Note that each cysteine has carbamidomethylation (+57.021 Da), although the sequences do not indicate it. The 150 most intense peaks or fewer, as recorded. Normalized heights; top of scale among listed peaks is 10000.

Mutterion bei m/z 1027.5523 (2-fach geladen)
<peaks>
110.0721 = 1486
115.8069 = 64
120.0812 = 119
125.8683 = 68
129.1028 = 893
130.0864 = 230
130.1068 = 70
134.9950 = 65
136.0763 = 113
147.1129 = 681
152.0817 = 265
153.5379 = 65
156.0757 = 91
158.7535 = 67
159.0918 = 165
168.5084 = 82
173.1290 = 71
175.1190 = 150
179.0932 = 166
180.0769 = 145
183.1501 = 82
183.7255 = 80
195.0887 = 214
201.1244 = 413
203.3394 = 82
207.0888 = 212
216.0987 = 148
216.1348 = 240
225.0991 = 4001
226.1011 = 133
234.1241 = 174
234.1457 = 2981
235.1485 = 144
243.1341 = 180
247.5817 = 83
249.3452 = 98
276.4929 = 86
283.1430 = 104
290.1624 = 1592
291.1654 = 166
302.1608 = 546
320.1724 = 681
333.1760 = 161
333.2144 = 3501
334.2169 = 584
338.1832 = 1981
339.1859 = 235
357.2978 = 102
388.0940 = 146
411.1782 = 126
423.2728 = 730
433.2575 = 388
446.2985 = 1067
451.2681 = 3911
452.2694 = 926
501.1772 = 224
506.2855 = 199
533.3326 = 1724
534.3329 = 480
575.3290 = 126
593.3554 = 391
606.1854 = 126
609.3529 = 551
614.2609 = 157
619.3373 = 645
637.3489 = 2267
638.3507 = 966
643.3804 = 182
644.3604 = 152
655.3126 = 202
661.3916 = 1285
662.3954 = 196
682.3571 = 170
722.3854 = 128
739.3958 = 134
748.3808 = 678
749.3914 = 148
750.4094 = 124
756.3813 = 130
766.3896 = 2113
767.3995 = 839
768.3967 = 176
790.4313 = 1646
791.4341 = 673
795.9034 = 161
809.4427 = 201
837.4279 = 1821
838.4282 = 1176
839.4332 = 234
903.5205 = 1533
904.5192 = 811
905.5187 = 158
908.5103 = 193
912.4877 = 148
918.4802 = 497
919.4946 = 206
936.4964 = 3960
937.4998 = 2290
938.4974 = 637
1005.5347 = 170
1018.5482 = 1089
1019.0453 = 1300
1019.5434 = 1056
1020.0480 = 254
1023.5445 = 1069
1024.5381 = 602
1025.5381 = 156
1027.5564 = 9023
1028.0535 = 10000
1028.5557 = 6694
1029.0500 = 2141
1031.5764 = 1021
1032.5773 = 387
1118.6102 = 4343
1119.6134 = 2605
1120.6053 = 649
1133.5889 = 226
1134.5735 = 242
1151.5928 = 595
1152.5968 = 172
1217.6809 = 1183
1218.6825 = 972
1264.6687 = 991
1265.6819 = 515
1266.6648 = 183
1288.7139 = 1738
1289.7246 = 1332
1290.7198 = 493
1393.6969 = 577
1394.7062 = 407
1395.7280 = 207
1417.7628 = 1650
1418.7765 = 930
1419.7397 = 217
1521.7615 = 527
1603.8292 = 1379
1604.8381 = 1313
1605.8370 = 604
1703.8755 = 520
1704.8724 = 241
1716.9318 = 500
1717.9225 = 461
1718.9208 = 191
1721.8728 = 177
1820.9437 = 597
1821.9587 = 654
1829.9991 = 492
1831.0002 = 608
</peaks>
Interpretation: HSLLWEAVSQLEQSIVSK [99%]
Mods: none
Molecular formula: C92H148N24O29
Theoretical neutral mass: 2053.0844 Da
Explained intensity: 92%
Protein's organism: Homo sapiens
Precursor neutral mass: 2053.090 Da
Residues the ladder does not order: H1-S2
Fragment matches:
imm. H	110.0721
y1-H2O	129.1028
y1-NH3	130.0864
y1-H2O 13C	130.1068
y1	147.1129
imm. W	159.0918
internal SL-CO	173.1290
internal SL	201.1244
b2-H2O	207.0888
internal SQ	216.0987
y2-H2O	216.1348
b2	225.0991
b2 13C	226.1011
y2	234.1457
y2 13C	235.1485
internal LE	243.1341
b3-H2O	320.1724
y3	333.2144
y3 13C	334.2169
b3	338.1832
b3 13C	339.1859
a4	423.2728
b4-H2O	433.2575
y4	446.2985
b4	451.2681
b4 13C	452.2694
y5	533.3326
y5 13C	534.3329
a5	609.3529
b5-H2O	619.3373
b5	637.3489
b5 13C	638.3507
y6-H2O	643.3804
y6-NH3	644.3604
y6	661.3916
y6 13C	662.3954
b6-H2O	748.3808
b6	766.3896
b6 13C	767.3995
b6 13C2	768.3967
y7	790.4313
y7 13C	791.4341
b14-H2O 2+	795.9034
b7	837.4279
b7 13C	838.4282
b7 13C2	839.4332
y8	903.5205
y8 13C	904.5192
y8 13C2	905.5187
b8-H2O	918.4802
b8	936.4964
b8 13C	937.4998
b8 13C2	938.4974
prec-H2O 2+	1018.5482
prec-H2O 2+ 13C	1019.0453
prec-H2O 2+ 13C2	1019.5434
prec-H2O 2+ 13C3	1020.0480
b9	1023.5445
prec 2+	1027.5564
prec 2+ 13C	1028.0535
prec 2+ 13C2	1028.5557
prec 2+ 13C3	1029.0500
y9	1031.5764
y9 13C	1032.5773
y10	1118.6102
y10 13C	1119.6134
b10-H2O	1133.5889
b10-NH3	1134.5735
b10	1151.5928
b10 13C	1152.5968
y11	1217.6809
y11 13C	1218.6825
b11	1264.6687
b11 13C	1265.6819
y12	1288.7139
y12 13C	1289.7246
y12 13C2	1290.7198
b12	1393.6969
b12 13C	1394.7062
y13	1417.7628
y13 13C	1418.7765
b13	1521.7615
y14	1603.8292
y14 13C	1604.8381
y14 13C2	1605.8370
b15-H2O	1703.8755
b15-H2O 13C	1704.8724
y15	1716.9318
y15 13C	1717.9225
y15 13C2	1718.9208
b15	1721.8728
b16	1820.9437
b16 13C	1821.9587
y16	1829.9991
y16 13C	1831.0002

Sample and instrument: Species sampled: Homo sapiens. Fragmentation | HCD.